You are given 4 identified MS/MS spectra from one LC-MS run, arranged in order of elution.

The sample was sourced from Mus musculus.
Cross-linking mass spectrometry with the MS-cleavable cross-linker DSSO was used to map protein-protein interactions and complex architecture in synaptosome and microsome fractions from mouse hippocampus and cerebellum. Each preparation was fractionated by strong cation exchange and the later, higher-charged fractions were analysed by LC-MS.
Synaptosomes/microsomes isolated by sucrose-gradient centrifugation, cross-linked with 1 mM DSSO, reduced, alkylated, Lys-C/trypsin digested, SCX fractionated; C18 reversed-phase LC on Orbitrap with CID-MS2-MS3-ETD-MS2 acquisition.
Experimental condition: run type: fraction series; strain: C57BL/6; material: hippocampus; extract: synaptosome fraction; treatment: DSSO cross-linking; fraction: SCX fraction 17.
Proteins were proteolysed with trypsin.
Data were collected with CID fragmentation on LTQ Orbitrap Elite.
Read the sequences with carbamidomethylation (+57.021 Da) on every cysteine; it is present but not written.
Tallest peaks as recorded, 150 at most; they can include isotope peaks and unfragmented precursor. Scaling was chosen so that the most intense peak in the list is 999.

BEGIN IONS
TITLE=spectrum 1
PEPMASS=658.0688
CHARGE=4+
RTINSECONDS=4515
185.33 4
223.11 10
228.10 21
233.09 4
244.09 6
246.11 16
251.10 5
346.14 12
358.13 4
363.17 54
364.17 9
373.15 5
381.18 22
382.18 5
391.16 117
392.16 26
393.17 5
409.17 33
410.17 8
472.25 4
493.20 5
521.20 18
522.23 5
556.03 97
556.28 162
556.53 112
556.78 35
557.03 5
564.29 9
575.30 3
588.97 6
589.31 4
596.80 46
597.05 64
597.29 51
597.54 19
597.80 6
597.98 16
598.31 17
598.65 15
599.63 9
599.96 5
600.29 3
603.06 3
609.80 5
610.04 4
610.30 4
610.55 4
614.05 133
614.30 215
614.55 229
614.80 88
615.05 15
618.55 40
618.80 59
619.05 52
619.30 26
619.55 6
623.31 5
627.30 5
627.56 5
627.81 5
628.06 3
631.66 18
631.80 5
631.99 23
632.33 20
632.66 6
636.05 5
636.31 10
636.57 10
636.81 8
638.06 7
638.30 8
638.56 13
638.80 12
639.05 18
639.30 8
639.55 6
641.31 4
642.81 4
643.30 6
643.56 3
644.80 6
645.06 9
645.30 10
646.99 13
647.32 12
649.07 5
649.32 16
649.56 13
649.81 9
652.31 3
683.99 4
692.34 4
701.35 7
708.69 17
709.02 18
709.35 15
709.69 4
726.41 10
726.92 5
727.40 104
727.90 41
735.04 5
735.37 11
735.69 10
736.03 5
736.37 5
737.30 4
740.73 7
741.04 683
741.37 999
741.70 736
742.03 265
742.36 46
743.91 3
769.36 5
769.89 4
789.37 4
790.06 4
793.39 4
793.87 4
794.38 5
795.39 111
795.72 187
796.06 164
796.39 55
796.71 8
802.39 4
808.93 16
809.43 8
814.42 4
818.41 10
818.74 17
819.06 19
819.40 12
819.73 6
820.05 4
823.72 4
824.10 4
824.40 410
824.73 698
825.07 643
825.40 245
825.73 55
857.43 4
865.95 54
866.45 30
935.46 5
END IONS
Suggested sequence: SASYPCATPRPGAPETTALHGGFQR 90%
PTMs: only the fixed ones
Explained intensity: 74%
Backbone bonds with an ion: 10 of 24
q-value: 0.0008
Species: Mus musculus
Peak identities:
741.37 → y21^3+ iso1
741.70 → y21^3+ iso2
824.73 → y23^3+ iso1
741.04 → y21^3+
825.07 → y23^3+ iso2
824.40 → y23^3+
742.03 → y21^3+ iso3
825.40 → y23^3+ iso3
795.72 → y22^3+ iso1
796.06 → y22^3+ iso2
391.16 → b4-H2O
795.39 → y22^3+
597.05 → y22^4+ iso1
618.80 → y23^4+ iso1
796.39 → y22^3+ iso3
619.05 → y23^4+ iso2
597.29 → y22^4+ iso2
596.80 → y22^4+
618.55 → y23^4+
409.17 → b4
619.30 → y23^4+ iso3
392.16 → b4-H2O iso1
381.18 → a4
228.10 → b3-H2O
597.54 → y22^4+ iso3
631.66 → y18^3+
709.02 → y20^3+ iso1
598.31 → y17^3+ iso1
708.69 → y20^3+
246.11 → b3
597.98 → y17^3+
709.35 → y20^3+ iso2
598.65 → y17^3+ iso2
636.31 → y24^4+
649.81 → b13-H2O^2+
564.29 → y5
410.17 → b4 iso1
701.35 → y6
382.18 → a4 iso1
393.17 → b4-H2O iso2
709.69 → y20^3+ iso3
769.89 → y15^2+

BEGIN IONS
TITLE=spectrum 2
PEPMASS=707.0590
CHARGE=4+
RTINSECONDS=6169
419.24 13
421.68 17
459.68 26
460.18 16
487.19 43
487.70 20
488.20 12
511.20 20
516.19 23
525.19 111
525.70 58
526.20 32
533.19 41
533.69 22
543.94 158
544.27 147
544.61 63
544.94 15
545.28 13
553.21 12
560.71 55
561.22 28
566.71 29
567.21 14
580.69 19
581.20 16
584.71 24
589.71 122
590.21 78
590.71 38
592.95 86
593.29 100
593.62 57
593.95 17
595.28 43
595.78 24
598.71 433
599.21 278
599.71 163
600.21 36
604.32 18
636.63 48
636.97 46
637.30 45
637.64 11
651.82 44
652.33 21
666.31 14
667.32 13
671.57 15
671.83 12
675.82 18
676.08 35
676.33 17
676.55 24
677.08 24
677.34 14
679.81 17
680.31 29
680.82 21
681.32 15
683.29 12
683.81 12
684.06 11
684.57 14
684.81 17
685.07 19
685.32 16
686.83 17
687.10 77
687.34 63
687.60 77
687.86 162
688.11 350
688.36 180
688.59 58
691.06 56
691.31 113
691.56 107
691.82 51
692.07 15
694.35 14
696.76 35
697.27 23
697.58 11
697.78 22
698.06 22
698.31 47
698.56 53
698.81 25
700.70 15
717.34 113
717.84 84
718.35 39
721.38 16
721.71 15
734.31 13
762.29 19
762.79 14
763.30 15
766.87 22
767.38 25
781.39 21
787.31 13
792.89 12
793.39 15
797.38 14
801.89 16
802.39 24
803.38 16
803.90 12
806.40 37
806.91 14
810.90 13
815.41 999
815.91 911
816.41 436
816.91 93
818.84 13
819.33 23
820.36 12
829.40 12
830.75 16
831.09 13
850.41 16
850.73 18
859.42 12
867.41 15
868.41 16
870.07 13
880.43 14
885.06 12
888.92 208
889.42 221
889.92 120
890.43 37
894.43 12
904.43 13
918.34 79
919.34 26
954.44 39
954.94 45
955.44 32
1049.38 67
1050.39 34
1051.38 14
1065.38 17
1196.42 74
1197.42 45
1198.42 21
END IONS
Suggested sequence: SSVHSECMMM(ox)PVMLGDHVSSSTFPR 90%
PTMs: oxidation on M10
Explained intensity: 73%
Backbone bonds with an ion: 10 of 24
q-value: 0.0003
Species: Mus musculus
Peak identities:
815.41 → y15^2+
815.91 → y15^2+ iso1
816.41 → y15^2+ iso2
598.71 → b10^2+
599.21 → b10^2+ iso1
889.42 → y16^2+ iso1
888.92 → y16^2+
599.71 → b10^2+ iso2
543.94 → y15^3+
544.27 → y15^3+ iso1
589.71 → b10-H2O^2+
889.92 → y16^2+ iso2
691.31 → precursor-CH4SO^4+ iso1
717.34 → y13^2+
525.19 → b9^2+
691.56 → precursor-CH4SO^4+ iso2
593.29 → y16^3+ iso1
816.91 → y15^2+ iso3
592.95 → y16^3+
717.84 → y13^2+ iso1
918.34 → b8
590.21 → b10-H2O^2+ iso1
1196.42 → b10
1049.38 → b9
544.61 → y15^3+ iso2
525.70 → b9^2+ iso1
593.62 → y16^3+ iso2
691.06 → precursor-CH4SO^4+
636.63 → y17^3+
636.97 → y17^3+ iso1
954.94 → y17^2+ iso1
637.30 → y17^3+ iso2
1197.42 → b10 iso1
651.82 → y12^2+
595.28 → y11^2+
718.35 → y13^2+ iso2
954.44 → y17^2+
590.71 → b10-H2O^2+ iso2
890.43 → y16^2+ iso3
806.40 → y15-H2O^2+
600.21 → b10^2+ iso3
1050.39 → b9 iso1
526.20 → b9^2+ iso2
955.44 → y17^2+ iso2
680.31 → y18^3+
919.34 → b8 iso1
459.68 → b8^2+
767.38 → y14^2+ iso1
595.78 → y11^2+ iso1
516.19 → b9-H2O^2+
766.87 → y14^2+
1198.42 → b10 iso2
652.33 → y12^2+ iso1
762.29 → b13^2+
593.95 → y16^3+ iso3
460.18 → b8^2+ iso1
544.94 → y15^3+ iso3
763.30 → b13^2+ iso2
806.91 → y15-H2O^2+ iso1
694.35 → y6
1051.38 → b9 iso2
762.79 → b13^2+ iso1
419.24 → y3
818.84 → b14^2+
787.31 → b7
637.64 → y17^3+ iso3

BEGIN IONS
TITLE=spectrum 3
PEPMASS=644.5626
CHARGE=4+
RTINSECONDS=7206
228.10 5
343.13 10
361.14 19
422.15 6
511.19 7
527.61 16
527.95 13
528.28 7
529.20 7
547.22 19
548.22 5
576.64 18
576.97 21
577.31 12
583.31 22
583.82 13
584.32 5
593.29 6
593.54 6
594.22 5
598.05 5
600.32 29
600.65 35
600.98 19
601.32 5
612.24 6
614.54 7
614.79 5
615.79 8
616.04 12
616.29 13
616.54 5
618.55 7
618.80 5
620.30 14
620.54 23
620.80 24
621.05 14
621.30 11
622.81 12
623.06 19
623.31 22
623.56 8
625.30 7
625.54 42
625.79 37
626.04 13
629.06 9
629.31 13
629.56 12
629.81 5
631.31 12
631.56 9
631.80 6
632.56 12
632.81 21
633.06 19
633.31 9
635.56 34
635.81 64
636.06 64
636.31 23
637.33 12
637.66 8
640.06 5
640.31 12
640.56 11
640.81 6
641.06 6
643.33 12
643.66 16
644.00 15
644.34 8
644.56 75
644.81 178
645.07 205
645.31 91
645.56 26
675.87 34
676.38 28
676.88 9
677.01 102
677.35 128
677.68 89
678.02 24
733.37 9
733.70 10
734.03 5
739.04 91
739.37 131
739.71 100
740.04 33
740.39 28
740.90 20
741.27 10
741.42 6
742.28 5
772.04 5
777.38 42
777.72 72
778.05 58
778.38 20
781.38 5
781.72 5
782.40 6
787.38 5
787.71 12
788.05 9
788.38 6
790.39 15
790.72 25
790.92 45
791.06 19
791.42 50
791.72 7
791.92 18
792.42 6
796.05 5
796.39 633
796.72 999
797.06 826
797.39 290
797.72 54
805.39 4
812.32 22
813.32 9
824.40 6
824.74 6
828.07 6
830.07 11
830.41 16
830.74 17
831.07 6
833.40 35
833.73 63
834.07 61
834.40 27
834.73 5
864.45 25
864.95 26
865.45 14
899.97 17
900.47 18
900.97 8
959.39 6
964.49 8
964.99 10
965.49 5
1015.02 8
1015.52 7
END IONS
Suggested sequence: STGDWTEAFTEGKPVRDYLSSTK 99%
PTMs: none
Explained intensity: 81%
Backbone bonds with an ion: 12 of 22
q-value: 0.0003
Species: Mus musculus
Peak identities:
796.72 → y21^3+ iso1
797.06 → y21^3+ iso2
796.39 → y21^3+
797.39 → y21^3+ iso3
645.07 → precursor^4+ iso2
644.81 → precursor^4+ iso1
739.37 → y19^3+ iso1
677.35 → y18^3+ iso1
677.01 → y18^3+
739.71 → y19^3+ iso2
739.04 → y19^3+
645.31 → precursor^4+ iso3
677.68 → y18^3+ iso2
644.56 → precursor^4+
777.72 → y20^3+ iso1
778.05 → y20^3+ iso2
791.42 → y14^2+ iso1
790.92 → y14^2+
777.38 → y20^3+
600.65 → y16^3+ iso1
675.87 → y12^2+
740.04 → y19^3+ iso3
600.32 → y16^3+
740.39 → y13^2+
676.38 → y12^2+ iso1
864.95 → y15^2+ iso1
864.45 → y15^2+
678.02 → y18^3+ iso3
583.31 → y10^2+
623.31 → y22^4+ iso2
576.97 → y15^3+ iso1
778.38 → y20^3+ iso3
740.90 → y13^2+ iso1
600.98 → y16^3+ iso2
623.06 → y22^4+ iso1
547.22 → b5
361.14 → b4
900.47 → y16^2+ iso1
576.64 → y15^3+
791.92 → y14^2+ iso2
899.97 → y16^2+
830.41 → y22^3+ iso1
527.61 → y14^3+
865.45 → y15^2+ iso2
583.82 → y10^2+ iso1
527.95 → y14^3+ iso1
640.31 → precursor-NH3^4+
622.81 → y22^4+
577.31 → y15^3+ iso2
830.07 → y22^3+
640.56 → precursor-NH3^4+ iso1
343.13 → b4-H2O
964.99 → y17^2+ iso1
676.88 → y12^2+ iso2
1015.02 → y18^2+
900.97 → y16^2+ iso2
623.56 → y22^4+ iso3
964.49 → y17^2+
528.28 → y14^3+ iso2
529.20 → b5-H2O
1015.52 → y18^2+ iso1
792.42 → y14^2+ iso3
641.06 → precursor-NH3^4+ iso3
640.81 → precursor-NH3^4+ iso2
228.10 → b3-H2O
601.32 → y16^3+ iso3
548.22 → b5 iso1
584.32 → y10^2+ iso2
965.49 → y17^2+ iso2
640.06 → precursor-H2O^4+

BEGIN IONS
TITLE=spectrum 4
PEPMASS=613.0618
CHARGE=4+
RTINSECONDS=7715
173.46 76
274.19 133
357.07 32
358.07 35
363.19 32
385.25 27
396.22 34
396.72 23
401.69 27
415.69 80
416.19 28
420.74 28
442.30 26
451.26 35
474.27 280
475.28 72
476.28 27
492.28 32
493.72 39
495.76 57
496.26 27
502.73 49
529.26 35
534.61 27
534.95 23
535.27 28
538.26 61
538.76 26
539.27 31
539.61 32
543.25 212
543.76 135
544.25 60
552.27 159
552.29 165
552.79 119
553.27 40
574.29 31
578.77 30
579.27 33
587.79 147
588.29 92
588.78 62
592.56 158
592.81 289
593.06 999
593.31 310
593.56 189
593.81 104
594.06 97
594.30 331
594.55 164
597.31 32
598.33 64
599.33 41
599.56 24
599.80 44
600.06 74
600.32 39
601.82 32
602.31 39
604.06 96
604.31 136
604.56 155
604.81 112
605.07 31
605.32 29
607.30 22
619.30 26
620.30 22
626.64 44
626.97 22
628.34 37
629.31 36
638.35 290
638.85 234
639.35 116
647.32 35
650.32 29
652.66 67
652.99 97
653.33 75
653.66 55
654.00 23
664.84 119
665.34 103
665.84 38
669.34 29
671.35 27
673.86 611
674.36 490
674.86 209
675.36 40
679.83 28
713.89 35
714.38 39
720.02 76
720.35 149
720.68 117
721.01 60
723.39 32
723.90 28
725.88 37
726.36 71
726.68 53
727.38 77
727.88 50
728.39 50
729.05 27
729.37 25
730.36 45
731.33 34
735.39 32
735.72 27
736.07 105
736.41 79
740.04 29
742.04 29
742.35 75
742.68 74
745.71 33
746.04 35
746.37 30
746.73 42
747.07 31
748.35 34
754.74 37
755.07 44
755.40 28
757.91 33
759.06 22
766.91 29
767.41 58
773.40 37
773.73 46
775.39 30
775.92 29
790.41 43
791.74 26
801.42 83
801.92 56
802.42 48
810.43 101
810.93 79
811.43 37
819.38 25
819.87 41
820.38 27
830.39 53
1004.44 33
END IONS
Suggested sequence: MDNDRVVSSVATALRNM(ox)ALDVR 90%
PTMs: oxidation on M17
Explained intensity: 31%
Backbone bonds with an ion: 9 of 21
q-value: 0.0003
Species: Mus musculus
Peak identities:
673.86 → y12^2+
674.36 → y12^2+ iso1
638.35 → y11^2+
638.85 → y11^2+ iso1
543.25 → b10-H2O^2+
674.86 → y12^2+ iso2
543.76 → b10-H2O^2+ iso1
274.19 → y2
639.35 → y11^2+ iso2
810.43 → y15^2+
801.42 → y15-H2O^2+
415.69 → b7^2+
810.93 → y15^2+ iso1
544.25 → b10-H2O^2+ iso2
495.76 → y8^2+
801.92 → y15-H2O^2+ iso1
830.39 → b7
502.73 → b9^2+
802.42 → y15-H2O^2+ iso2
773.73 → y21^3+ iso1
730.36 → b14^2+
675.36 → y12^2+ iso3
493.72 → b9-H2O^2+
714.38 → y13-H2O^2+
773.40 → y21^3+
629.31 → b12-H2O^2+
757.91 → y14-H2O^2+
579.27 → b11-NH3^2+
1004.44 → b9
723.39 → y13^2+
539.61 → b15^3+ iso1
539.27 → b15^3+
578.77 → b11-H2O^2+
766.91 → y14^2+
416.19 → b7^2+ iso1
723.90 → y13^2+ iso1
496.26 → y8^2+ iso1